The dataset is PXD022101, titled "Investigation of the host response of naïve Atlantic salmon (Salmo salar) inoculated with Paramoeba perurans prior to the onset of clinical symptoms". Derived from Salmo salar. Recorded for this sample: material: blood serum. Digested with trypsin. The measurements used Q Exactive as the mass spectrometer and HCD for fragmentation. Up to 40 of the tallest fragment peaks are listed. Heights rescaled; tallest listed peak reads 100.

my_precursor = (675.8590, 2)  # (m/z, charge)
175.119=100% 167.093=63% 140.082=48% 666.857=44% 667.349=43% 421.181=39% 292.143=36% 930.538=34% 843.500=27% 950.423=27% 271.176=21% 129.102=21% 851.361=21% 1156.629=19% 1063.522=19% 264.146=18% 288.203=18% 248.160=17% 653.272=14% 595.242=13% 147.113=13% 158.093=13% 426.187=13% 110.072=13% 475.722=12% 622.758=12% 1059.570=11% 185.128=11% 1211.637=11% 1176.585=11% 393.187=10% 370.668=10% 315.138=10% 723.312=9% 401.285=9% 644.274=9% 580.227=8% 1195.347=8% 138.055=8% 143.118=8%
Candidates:
  H(+57.02)PESSQQVILR (65%)
  (+57.02)-HPESSQQVILR (20%)
The peaks do not settle the modification site.
Neutral mass: 1349.703 Da
Fragment matches (first sequence):
175.119=100%[y1] 167.093=63%[a1] 140.082=48%[none] 666.857=44%[precursor-H2O++] 667.349=43%[precursor-NH3++] 421.181=39%[b3] 292.143=36%[b2] 930.538=34%[y8] 843.500=27%[y7] 950.423=27%[b8] 271.176=21%[y2-NH3] 129.102=21%[none] 851.361=21%[b7] 1156.629=19%[y10] 1063.522=19%[b9] 264.146=18%[a2] 288.203=18%[y2] 248.160=17%[none] 653.272=14%[none] 595.242=13%[b5] 147.113=13%[none] 158.093=13%[y1-NH3] 426.187=13%[b7++] 110.072=13%[imm(H)] 475.722=12%[b8++] 622.758=12%[none] 1059.570=11%[y9] 185.128=11%[none] 1211.637=11%[none] 1176.585=11%[b10] 393.187=10%[a3] 370.668=10%[none] 315.138=10%[none] 723.312=9%[b6] 401.285=9%[y3] 644.274=9%[none] 580.227=8%[none] 1195.347=8%[none] 138.055=8%[none] 143.118=8%[none]